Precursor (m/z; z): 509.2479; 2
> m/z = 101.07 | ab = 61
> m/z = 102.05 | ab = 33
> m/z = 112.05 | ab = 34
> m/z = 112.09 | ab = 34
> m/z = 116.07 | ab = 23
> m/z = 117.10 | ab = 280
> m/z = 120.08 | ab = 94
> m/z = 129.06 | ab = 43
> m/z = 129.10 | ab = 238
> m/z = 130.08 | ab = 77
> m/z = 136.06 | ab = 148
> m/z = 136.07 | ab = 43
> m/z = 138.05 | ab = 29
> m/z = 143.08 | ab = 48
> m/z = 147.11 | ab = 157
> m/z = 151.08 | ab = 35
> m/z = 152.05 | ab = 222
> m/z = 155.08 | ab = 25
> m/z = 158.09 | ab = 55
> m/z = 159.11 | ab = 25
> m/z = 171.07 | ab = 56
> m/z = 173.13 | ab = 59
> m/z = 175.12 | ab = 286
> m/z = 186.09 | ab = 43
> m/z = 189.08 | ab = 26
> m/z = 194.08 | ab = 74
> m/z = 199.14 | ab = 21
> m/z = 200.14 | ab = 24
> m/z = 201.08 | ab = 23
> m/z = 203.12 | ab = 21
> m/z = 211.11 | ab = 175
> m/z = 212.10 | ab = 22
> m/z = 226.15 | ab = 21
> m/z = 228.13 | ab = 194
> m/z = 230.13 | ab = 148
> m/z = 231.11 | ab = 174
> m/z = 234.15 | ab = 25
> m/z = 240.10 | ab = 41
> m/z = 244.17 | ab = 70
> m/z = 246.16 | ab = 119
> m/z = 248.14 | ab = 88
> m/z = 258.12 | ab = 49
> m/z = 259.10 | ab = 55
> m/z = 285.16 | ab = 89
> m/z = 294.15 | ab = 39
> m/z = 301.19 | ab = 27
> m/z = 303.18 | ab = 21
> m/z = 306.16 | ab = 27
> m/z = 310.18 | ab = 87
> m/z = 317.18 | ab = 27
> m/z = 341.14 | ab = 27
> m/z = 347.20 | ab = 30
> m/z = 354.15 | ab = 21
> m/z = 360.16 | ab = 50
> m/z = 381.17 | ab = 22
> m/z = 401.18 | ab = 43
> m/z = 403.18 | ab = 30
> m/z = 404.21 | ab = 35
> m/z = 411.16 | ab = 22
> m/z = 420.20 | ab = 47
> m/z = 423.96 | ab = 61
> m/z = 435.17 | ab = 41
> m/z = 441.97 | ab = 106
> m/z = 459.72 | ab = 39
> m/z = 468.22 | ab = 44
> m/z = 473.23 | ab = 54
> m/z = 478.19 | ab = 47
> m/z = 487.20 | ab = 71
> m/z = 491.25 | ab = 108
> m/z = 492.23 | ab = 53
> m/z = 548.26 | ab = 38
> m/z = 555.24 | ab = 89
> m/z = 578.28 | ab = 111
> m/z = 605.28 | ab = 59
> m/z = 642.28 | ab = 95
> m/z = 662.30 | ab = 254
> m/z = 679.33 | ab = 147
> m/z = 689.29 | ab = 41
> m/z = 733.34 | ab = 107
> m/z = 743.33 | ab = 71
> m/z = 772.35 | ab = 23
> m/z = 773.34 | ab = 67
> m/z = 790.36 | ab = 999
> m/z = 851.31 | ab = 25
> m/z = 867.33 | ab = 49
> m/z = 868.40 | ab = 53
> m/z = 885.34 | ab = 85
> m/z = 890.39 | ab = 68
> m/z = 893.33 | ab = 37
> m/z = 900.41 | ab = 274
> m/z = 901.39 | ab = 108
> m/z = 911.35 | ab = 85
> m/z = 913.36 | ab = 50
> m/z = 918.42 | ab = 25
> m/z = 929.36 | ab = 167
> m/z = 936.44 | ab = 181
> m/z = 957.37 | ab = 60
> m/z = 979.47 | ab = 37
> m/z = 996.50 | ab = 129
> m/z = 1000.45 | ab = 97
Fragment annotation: 175.12 [y1 +R] | 306.16 [y2 +M] | 420.20 [y3 +N] | 548.26 [y4 +Q] | 605.28 [y5 +G] | 662.30 [y6 +G] | 733.34 [y7 +A] | 790.36 [y8 +G] | 918.42 [y9 +Q] | 228.13 [b2 +VQ] | 285.16 [b3 +G] | 158.09 [y1-NH3] | 403.18 [y3-NH3] | 773.34 [y8-NH3] | 901.39 [y9-NH3] | 211.11 [b2-NH3] | 200.14 [a2] | 186.09 [int. GAG]
Peptide call: VQGAGGQNMR [firm]
Mods: none
Theoretical neutral mass: 1016.4822 Da
Mass error: -0.9 ppm
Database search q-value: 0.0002
Taxon: Homo sapiens
Order not fixed by the main ion series: none

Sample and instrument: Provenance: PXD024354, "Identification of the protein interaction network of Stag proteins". Sample origin: Homo sapiens. The study maps chromatin-bound STAG1 (SA1) interaction partners in HCT116 cells with and without acute auxin-induced RAD21 (cohesin) degradation. SA1 immunoprecipitations from untreated, auxin-treated, control siRNA and SA1 siRNA cells, plus IgG mock pulldowns, were compared by label-free quantification in three biological replicates. Proteolysis was carried out with trypsin. What were the spectra measured on? Q Exactive. Multiply charged fragments may be listed at their singly charged m/z, since the data were charge-deconvoluted.